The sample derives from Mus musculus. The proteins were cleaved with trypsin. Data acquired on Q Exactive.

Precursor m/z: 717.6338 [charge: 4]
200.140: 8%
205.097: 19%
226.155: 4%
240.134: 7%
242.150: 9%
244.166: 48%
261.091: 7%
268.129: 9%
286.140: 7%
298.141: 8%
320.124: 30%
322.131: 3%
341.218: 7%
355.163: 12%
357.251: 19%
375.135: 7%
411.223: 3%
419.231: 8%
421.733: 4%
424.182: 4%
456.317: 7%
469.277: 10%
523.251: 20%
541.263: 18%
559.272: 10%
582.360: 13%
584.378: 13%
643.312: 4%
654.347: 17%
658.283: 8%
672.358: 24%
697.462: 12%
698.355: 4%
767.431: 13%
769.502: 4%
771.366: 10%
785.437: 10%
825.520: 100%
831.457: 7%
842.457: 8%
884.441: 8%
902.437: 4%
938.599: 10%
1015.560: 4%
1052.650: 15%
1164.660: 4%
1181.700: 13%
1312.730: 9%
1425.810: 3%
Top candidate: EGVSSVLLGASNAEQLMENIGAIQVLPK, very high
Modifications: none | Molecular formula: C124H211N33O42S | Precursor mass error: -1.7 ppm | Intensity explained: 69% | Bond coverage: 16 of 27 | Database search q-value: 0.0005 | Protein match: Voltage-gated potassium channel subunit beta-2 (Kcnab2, P62482) | Organism: Mus musculus | Observed mass: 2866.506 Da | Peptide ends: one end was not made by the enzyme
Peaks accounted for: y2 at 244.166 | y3 at 357.251 | y4 at 456.317 | y5 at 584.378 | y6 at 697.462 | y8 at 825.520 | y9 at 938.599 | y10 at 1052.650 | y11 at 1181.700 | y12 at 1312.730 | y13 at 1425.810 | b3 at 286.140 | b6 at 559.272 | b7 at 672.358 | b8 at 785.437 | b9 at 842.457 | y2-H2O at 226.155 | y11-NH3 at 1164.660 | b3-H2O at 268.129 | b4-H2O at 355.163 | b6-H2O at 541.263 | b7-H2O at 654.347 | b8-H2O at 767.431 | QL internal at 242.150 | ME internal at 261.091 | IQV internal at 341.218 | MEN internal at 375.135